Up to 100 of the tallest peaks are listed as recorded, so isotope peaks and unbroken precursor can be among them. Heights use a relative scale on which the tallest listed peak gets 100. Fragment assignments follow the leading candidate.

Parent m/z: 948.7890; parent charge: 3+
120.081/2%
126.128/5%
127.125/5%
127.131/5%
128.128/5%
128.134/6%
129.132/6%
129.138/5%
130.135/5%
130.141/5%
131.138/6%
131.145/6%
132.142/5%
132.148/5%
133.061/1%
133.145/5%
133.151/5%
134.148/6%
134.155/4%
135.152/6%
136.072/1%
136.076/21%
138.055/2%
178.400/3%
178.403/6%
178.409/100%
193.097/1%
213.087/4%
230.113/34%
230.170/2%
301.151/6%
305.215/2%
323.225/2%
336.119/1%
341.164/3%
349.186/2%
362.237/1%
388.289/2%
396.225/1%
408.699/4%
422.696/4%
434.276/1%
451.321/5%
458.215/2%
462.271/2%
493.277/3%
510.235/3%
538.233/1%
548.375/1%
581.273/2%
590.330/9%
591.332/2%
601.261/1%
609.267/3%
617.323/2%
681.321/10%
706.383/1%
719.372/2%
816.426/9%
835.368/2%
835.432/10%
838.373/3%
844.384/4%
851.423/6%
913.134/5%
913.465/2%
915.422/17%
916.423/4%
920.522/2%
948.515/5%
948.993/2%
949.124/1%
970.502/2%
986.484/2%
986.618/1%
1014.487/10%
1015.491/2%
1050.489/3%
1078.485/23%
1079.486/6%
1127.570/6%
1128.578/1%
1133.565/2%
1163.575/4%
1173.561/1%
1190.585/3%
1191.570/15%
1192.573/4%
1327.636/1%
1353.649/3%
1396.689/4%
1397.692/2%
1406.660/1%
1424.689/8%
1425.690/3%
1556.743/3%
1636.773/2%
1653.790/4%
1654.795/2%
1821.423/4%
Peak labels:
230.113 y2 +PN
301.151 y3 +A
838.373 y8
1556.743 y15
1653.790 y16 +P
362.237 b1 +[TMTpro]-G
681.321 b4 +GM[Oxidation]D
844.384 b5 +Y
915.422 b6 +A
1078.485 b7 +Y
1191.570 b8 +I
213.087 y2-NH3
1636.773 y16-NH3
617.323 b4-CH4SO
851.423 b6-CH4SO
1014.487 b7-CH4SO
1127.570 b8-CH4SO
1173.561 b8-H2O
1050.489 a7
1163.575 a8
349.186 int(PPPG)
396.225 int(PGLQ)
462.271 int(PPPGL)
493.277 int(PPGLQ)
538.233 int(PGYGY)
590.330 int(PPPGLQ)
601.261 int(PEPGYG)
609.267 int(PGYGYA)
136.076 immonium Y
305.215 cleaved tag
126.128 reporter
127.125 reporter
127.131 reporter
128.128 reporter
128.134 reporter
129.132 reporter
129.138 reporter
130.135 reporter
130.141 reporter
131.138 reporter
131.145 reporter
132.142 reporter
132.148 reporter
133.145 reporter
133.151 reporter
134.148 reporter
134.155 reporter
135.152 reporter
591.332 int(PPPGLQ) isotope
916.423 b6 isotope
1015.491 b7-CH4SO isotope
1079.486 b7 isotope
1128.578 b8-CH4SO isotope
1192.573 b8 isotope
1654.795 y16 isotope
Assignment: [TMTpro]-GGM[Oxidation]DYAYIPPPGLQPEPGYGYAPN [90%]
Mods: a TMTpro tag on the N-terminus and oxidation on M3 | Theoretical neutral mass: 2843.3437 Da | Precursor mass error: +0.5 ppm | Share of listed intensity explained: 58% | Cleavages seen: 10 of 23 | Protein match: Lipoma-preferred partner (LPP, Q93052) | Measured neutral mass: 2843.345 Da | Order not shown by the fragments: G2-D4, P10-E16, P17-Y21, P23-N24

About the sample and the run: The analysed material came from Homo sapiens. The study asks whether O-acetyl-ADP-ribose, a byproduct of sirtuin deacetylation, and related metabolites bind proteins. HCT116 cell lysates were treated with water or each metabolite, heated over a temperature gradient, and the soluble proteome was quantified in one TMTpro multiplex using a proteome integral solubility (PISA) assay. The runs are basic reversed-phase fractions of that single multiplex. Sample conditions: strain: HCT116; material: cell lysate; extract: soluble fraction after 48-58 °C heat gradient; multiplexed treatments: water control, O-acetyl-ADP-ribose, ADP-ribose, nicotinamide, NAD, AMP (1 mM each). The peptides come from proteins digested with trypsin. Spectra were recorded on Orbitrap Fusion Lumos using HCD fragmentation.